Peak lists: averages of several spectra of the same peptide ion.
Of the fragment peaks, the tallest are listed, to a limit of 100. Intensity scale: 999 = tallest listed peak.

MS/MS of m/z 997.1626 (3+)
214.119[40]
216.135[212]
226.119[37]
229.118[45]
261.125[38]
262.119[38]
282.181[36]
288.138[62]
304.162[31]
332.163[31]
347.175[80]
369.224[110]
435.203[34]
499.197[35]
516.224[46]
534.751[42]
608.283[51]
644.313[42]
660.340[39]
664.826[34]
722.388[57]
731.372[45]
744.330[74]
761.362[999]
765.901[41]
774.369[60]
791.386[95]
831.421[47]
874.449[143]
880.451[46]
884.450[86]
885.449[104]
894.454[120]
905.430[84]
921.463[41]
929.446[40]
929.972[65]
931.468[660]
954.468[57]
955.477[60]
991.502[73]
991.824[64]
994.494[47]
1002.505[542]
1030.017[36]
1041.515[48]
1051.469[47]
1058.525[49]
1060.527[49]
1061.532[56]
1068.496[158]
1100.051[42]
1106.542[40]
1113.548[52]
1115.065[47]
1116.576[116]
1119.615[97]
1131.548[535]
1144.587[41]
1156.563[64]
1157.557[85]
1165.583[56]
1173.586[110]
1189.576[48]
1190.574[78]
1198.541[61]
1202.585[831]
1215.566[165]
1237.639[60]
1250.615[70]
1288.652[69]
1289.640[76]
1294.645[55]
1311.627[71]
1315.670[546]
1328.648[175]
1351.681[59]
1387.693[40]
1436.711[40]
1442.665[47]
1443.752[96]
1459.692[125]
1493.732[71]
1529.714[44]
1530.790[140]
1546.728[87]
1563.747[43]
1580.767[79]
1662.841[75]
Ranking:
1) GMVNNKFNYFIMSKLAEAGIPTQMER: 0.99
Modifications: none
Elemental formula: C132H209N35O38S3
Backbone bonds with an ion: 20 of 25
Taxon: Escherichia coli
Peak assignments: 214.119 -> int(VN); 216.135 -> int(SK); 262.119 -> int(FN); 288.138 -> b(3); 304.162 -> y(2); 332.163 -> int(IMS); 347.175 -> int(MSK); 435.203 -> y(3); 499.197 -> b(5)-NH3; 516.224 -> b(5); 534.751 -> b(9)++; 608.283 -> b(10)++; 644.313 -> b(6); 664.826 -> b(11)++; 722.388 -> y(13)++; 744.330 -> y(6)-NH3; 761.362 -> y(6); 765.901 -> y(14)++; 774.369 -> b(7)-NH3; 791.386 -> b(7); 831.421 -> y(15)++; 874.449 -> y(7); 885.449 -> b(15)-H2O++; 894.454 -> b(15)++; 905.430 -> b(8); 921.463 -> b(16)-NH3++; 929.972 -> b(16)++; 931.468 -> y(8); 994.494 -> b(17)++; 1002.505 -> y(9); 1030.017 -> b(18)++; 1051.469 -> b(9)-NH3; 1058.525 -> b(19)++; 1068.496 -> b(9); 1100.051 -> y(19)++; 1106.542 -> b(20)-NH3++; 1115.065 -> b(20)++; 1131.548 -> y(10); 1173.586 -> y(20)++; 1198.541 -> b(10)-NH3; 1202.585 -> y(11); 1215.566 -> b(10); 1237.639 -> y(21)++; 1294.645 -> y(22)++; 1311.627 -> b(11)-NH3; 1315.670 -> y(12); 1328.648 -> b(11); 1351.681 -> y(23)++; 1442.665 -> b(12)-NH3; 1443.752 -> y(13); 1459.692 -> b(12); 1530.790 -> y(14); 1546.728 -> b(13)

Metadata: Organism of origin: Escherichia coli. MS2 fragmentation method: HCD.